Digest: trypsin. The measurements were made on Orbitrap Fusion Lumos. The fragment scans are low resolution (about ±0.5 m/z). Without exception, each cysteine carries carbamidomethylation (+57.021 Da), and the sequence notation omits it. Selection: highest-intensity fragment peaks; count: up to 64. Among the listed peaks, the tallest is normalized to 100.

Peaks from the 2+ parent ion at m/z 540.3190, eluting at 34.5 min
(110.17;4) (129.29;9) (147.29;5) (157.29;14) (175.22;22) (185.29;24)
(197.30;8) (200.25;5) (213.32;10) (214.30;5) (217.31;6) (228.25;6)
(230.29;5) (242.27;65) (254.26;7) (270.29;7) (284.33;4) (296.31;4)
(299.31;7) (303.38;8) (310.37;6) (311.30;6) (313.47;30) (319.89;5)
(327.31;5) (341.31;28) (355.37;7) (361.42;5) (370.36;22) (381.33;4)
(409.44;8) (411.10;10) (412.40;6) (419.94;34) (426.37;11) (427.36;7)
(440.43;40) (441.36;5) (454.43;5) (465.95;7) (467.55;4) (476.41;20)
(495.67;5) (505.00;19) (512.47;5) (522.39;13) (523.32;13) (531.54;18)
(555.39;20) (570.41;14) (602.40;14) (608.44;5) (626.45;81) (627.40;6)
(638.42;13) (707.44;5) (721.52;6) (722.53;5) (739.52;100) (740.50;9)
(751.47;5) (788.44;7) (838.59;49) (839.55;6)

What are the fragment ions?
175.22 y1+ +R, 303.38 y2+ +K, 440.43 y3+ +H, 555.39 y4+ +D, 626.45 y5+ +A, 739.52 y6+ +L, 370.36 y6++, 838.59 y7+ +V, 419.94 y7++, 476.41 y8++ +I, 505.00 y9++ +G, 129.29 b2+ +AG, 242.27 b3+ +I, 341.31 b4+ +V, 454.43 b5+ +L, 157.29 y1-H2O+, 608.44 y5-H2O+, 721.52 y6-H2O+, 426.37 a5+, 531.54 parent-H2O++, 110.17 immonium H, 441.36 y3+ 13C, 627.40 y5+ 13C, 740.50 y6+ 13C, 839.55 y7+ 13C

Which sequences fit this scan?
1. AGIVLADHKR: high, 99%